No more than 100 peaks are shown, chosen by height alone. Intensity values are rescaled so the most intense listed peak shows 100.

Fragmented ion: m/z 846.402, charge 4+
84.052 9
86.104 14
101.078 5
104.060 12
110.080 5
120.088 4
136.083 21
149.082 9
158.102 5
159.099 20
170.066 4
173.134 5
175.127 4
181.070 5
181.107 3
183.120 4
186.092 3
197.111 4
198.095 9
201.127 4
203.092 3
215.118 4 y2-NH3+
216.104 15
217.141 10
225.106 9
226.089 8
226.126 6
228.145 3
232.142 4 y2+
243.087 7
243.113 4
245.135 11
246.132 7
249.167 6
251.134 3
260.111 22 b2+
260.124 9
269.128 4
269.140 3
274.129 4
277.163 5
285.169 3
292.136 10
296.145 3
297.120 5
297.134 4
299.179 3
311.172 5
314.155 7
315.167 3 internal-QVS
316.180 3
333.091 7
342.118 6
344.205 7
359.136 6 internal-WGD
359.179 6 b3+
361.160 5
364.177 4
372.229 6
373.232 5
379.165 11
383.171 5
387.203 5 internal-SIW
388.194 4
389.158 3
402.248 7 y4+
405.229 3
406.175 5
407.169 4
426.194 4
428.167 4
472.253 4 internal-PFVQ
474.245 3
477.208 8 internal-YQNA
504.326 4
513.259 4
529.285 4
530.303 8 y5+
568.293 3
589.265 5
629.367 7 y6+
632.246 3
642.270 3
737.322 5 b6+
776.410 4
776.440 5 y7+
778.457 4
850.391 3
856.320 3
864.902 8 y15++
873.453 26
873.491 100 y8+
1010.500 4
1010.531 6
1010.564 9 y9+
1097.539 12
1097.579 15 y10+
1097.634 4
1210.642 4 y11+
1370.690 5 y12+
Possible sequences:
* MQVSQYLYQNAQSIWGDC[+57.0215]ISHPFVQGIGR | 90%
Modified residues: carbamidomethylation on C18
Monoisotopic mass: 3381.6023 Da
Explained intensity: 33%
Bonds covered: 14 of 28
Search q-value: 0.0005
Observed mass: 3381.579 Da
Residues whose order the peaks leave open: M1-Q2, S4-Y6, L7-I14, W15-D17, G26-I27, G28-R29

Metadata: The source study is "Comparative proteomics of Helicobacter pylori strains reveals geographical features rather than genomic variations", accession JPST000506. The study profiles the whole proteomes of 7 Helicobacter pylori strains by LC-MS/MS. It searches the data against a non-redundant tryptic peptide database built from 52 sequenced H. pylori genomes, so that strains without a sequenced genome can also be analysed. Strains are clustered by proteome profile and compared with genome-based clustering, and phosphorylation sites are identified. Recorded for this sample: organism: Helicobacter pylori. Cleaved with trypsin.